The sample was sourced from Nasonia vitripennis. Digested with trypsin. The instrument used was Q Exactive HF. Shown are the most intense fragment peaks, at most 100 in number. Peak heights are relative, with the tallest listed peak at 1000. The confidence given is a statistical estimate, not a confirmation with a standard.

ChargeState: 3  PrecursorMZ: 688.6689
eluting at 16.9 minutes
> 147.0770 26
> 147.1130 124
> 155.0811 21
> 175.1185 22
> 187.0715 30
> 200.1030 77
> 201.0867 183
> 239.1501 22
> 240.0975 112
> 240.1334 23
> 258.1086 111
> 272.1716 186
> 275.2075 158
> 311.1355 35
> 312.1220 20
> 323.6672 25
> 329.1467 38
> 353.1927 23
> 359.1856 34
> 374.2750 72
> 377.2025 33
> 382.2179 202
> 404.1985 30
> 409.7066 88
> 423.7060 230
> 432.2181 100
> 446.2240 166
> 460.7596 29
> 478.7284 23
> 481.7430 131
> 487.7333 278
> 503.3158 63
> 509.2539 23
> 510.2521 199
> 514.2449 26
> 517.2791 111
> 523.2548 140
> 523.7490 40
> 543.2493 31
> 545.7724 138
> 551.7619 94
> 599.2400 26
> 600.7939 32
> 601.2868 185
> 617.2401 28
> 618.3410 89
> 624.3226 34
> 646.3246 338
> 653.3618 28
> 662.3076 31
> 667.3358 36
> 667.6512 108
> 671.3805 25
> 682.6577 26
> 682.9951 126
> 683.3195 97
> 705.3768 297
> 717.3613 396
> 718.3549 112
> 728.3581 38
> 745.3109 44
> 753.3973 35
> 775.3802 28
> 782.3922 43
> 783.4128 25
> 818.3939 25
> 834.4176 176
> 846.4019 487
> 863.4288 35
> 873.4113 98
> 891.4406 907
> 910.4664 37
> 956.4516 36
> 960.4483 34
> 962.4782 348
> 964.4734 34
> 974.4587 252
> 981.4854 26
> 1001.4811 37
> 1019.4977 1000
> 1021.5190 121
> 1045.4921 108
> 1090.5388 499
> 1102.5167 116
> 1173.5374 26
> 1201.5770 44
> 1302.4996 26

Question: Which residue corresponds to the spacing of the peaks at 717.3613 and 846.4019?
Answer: The match is glutamate (E): gap 129.0406, residue mass 129.0426.

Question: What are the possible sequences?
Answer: KQM[Oxidation]LEAEQAGAGESDEVKK
Certainty: 0.99

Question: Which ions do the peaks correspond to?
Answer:
ion	m/z
y(1)	147.1130
y(2)	275.2075
y(3)	374.2750
y(4)	503.3158
y(5)	618.3410
y(6)	705.3768
y(6)(2+)	353.1927
y(7)	834.4176
y(8)	891.4406
y(8)(2+)	446.2240
y(9)	962.4782
y(9)(2+)	481.7430
y(10)	1019.4977
y(10)(2+)	510.2521
y(11)	1090.5388
y(11)(2+)	545.7724
b(3)	404.1985
b(4)	517.2791
b(5)	646.3246
b(5)(2+)	323.6672
b(6)	717.3613
b(6)(2+)	359.1856
b(7)	846.4019
b(7)(2+)	423.7060
b(8)	974.4587
b(8)(2+)	487.7333
b(9)	1045.4921
b(9)(2+)	523.2548
b(10)	1102.5167
b(10)(2+)	551.7619
y(10)-H2O	1001.4811
y(12)-NH3	1201.5770
y(12)-H2O(2+)	600.7939
y(12)-NH3(2+)	601.2868
b(2)-H2O	239.1501
b(2)-NH3	240.1334
b(6)-CH4SO	653.3618
b(8)-CH4SO	910.4664
b(8)-H2O	956.4516
b(8)-H2O(2+)	478.7284
b(9)-H2O(2+)	514.2449
b(10)-NH3(2+)	543.2493
prec-CH4SO(3+)	667.3358
prec-H2O(3+)	682.6577
prec-NH3(3+)	682.9951
int(GE)	187.0715
int(QA)	200.1030
int(EA)	201.0867
int(EQ-H2O)	240.0975
int(EQ)	258.1086
int(AEQ-H2O)	311.1355
int(AEQ)	329.1467

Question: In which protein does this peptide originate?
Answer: peptidylprolyl isomerase (A0A7M7HAF1), residues 166 to 184; the same sequence is also encoded elsewhere (other genes: 1).

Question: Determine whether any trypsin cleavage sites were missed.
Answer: 2 missed, following K1 and K18.

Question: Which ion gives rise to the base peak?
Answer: m/z 1019.4977 is due to y(10), that is, the last 10 residues (GAGESDEVKK), charge 1+.